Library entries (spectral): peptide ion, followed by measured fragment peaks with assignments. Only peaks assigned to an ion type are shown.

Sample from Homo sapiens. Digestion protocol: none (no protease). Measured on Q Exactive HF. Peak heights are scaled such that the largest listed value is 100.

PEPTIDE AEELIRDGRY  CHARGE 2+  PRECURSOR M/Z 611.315
86.0970 2 imm(L/I)
102.0553 1 imm(E)
136.0759 2 imm(Y)
173.0922 3 a2
201.0872 5 b2
330.1292 3 b3
395.2038 9 y3
443.2143 1 b4
510.2307 1 y4
649.3049 3 y5-NH3
762.3868 4 y6-NH3
827.4255 12 b7
875.4749 2 y7-NH3
892.5005 3 y7
1004.5192 3 y8-NH3
1021.5388 7 y8
1040.5481 3 b9
1221.6217 100 precursor
Conf.: high